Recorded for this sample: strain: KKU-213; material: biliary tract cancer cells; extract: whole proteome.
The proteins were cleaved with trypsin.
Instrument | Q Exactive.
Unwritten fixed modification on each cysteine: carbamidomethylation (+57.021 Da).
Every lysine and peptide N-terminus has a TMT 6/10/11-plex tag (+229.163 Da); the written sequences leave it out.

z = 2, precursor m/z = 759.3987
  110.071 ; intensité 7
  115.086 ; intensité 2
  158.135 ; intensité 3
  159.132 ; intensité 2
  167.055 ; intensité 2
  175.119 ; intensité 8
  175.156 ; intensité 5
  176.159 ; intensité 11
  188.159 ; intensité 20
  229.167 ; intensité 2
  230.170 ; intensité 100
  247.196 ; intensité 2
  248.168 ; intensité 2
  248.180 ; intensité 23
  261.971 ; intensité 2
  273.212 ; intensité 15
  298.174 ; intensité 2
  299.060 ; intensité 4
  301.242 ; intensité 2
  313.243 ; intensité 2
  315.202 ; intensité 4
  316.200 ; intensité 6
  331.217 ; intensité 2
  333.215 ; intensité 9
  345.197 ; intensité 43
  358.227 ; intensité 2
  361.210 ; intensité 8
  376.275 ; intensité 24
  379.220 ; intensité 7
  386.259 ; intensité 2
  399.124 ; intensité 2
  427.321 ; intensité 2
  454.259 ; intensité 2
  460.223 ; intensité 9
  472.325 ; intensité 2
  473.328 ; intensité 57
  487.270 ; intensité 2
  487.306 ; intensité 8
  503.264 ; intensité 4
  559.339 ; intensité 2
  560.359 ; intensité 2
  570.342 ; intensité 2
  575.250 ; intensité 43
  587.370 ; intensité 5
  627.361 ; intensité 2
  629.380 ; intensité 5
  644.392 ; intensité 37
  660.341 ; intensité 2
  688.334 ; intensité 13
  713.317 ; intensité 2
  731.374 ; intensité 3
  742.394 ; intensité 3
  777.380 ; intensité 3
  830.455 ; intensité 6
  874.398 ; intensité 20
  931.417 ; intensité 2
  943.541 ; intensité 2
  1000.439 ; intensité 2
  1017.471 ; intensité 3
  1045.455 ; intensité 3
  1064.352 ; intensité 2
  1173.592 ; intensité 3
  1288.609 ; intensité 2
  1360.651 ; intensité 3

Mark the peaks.
376.275	y1
473.328	y2
587.370	y3
644.392	y4
830.455	y6
943.541	y7
1173.592	y9
345.197	b1
460.223	b2
575.250	b3
688.334	b4
874.398	b6
931.417	b7
1045.455	b8
570.342	y3-17
627.361	y4-17
742.394	y5-17
660.341	a4
1017.471	a8
230.170	cleaved tag

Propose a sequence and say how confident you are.
N(+0.98)DDIADGNPK (near certain, 99%)

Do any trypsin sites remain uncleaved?
Missed cleavages: none.